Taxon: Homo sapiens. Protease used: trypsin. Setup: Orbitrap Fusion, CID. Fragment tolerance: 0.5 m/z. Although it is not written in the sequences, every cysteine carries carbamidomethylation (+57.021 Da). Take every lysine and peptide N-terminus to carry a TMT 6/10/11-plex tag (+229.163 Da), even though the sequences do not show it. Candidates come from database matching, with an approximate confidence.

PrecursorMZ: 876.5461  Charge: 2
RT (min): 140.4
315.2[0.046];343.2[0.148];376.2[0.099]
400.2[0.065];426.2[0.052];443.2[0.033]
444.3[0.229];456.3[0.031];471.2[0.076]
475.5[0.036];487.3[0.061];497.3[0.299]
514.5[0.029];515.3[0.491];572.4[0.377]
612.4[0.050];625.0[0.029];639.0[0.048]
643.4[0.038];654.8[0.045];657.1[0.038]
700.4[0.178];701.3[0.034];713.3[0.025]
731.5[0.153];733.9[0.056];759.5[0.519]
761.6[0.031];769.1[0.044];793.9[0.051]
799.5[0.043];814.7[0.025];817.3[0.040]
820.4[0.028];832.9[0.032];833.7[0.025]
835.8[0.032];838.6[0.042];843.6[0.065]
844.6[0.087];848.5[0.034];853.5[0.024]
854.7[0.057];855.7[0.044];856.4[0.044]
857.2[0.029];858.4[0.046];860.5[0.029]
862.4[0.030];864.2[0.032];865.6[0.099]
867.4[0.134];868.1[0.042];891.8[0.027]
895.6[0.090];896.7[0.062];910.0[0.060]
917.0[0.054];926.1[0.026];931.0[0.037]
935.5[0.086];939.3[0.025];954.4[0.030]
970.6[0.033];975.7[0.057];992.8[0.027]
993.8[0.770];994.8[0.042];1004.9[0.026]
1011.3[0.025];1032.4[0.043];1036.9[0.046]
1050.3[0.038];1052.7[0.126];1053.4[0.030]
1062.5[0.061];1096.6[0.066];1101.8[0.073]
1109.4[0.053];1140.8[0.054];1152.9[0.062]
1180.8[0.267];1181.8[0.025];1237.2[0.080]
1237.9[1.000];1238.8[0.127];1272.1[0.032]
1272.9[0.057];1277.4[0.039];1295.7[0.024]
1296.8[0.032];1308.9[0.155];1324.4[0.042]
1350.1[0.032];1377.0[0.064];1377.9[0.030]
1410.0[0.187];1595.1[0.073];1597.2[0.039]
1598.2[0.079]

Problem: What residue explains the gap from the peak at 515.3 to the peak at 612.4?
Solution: The spacing of 97.1 matches proline (P), whose residue mass is 97.1.

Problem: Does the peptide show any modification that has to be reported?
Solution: None to report.

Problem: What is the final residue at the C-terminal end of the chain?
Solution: Lysine, written K.

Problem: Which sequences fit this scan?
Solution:
1. LTAPFPPVGAPVK (confident, 99%)

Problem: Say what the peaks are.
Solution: {"1237.9": "y10", "993.8": "y8", "759.5": "b5", "515.3": "b3", "572.4": "y3", "497.3": "b3-H2O or y8 2+", "1180.8": "b10", "444.3": "b2", "1410.0": "y12", "700.4": "y5", "1308.9": "y11", "731.5": "a5", "343.2": "b1", "867.4": "prec-H2O 2+", "1238.8": "y10 iso1", "1052.7": "b8", "376.2": "y1", "935.5": "b7-H2O", "1377.0": "b12", "487.3": "a3", "1140.8": "y9", "426.2": "b2-H2O", "612.4": "b4", "315.2": "a1", "799.5": "y6", "994.8": "y8 iso1", "838.6": "b6-H2O", "643.4": "y4", "475.5": "y2", "701.3": "y5 iso1", "1377.9": "b12 iso1", "1181.8": "b10 iso1"}

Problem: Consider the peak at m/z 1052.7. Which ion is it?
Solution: The ion b8 accounts for m/z 1052.7: the first 8 residues (LTAPFPPV), charge 1+.

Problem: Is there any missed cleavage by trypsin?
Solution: There are none.

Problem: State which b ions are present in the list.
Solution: b1, b2, b3, b4, b5, b8, b10 and b12.

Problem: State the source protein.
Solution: Collagen alpha-1(VIII) chain (COL8A1, P27658), residues 622 to 634.